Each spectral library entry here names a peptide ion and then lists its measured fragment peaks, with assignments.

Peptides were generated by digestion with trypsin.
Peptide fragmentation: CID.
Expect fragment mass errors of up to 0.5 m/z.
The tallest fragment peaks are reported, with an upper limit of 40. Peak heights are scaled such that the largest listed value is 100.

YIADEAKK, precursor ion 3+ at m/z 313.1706
129.15 1
136.05 7
147.04 2 y_1
171.09 2
173.65 5 y_3(2+)
187.06 2
199.08 4
229.18 4
238.21 2 y_4(2+)
249.13 29 a_2
250.13 3
255.95 14
276.53 1
277.15 15 b_2
278.21 3
287.40 2
291.80 2
294.10 2
295.27 8
296.14 3
298.20 8
300.51 2
303.42 3
304.21 4
306.34 3
322.27 3
331.22 100 y_6(2+)
346.07 2
347.18 6
348.14 2
361.22 2
362.20 1
369.60 1
387.76 23
425.17 10
426.22 4
460.52 1
463.30 1
475.30 3 y_4
590.33 1
Confidence in the match: firm

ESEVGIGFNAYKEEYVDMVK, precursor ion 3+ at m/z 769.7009
328.07 6 b_3-18
427.15 8 b_4-18
484.13 20 b_5-18
492.15 5 y_4
569.11 5
570.88 4 y_9(2+)
591.41 7 y_5
597.13 26
598.19 5
615.16 5 b_6
652.63 4 y_10(2+)
654.28 6 b_7-18
744.86 6 y_12(2+)
751.26 7
752.27 8
754.37 15 y_6
757.66 9
758.27 14
760.60 13
761.64 5
763.39 9
818.52 10 y_13(2+)
838.51 4
846.85 100 y_14(2+)
847.46 56
849.77 8
850.40 6
855.38 5
859.09 6 b_15(2+)
899.31 10 b_16-18(2+)
903.65 17 y_15(2+)
932.12 96 y_16(2+)
981.63 17 y_17(2+)
1013.43 4
1022.54 10 b_18-18(2+)
1046.56 5
1071.75 32
1072.37 8
1080.30 8
1081.11 42 b_19(2+)
Confidence in the match: firm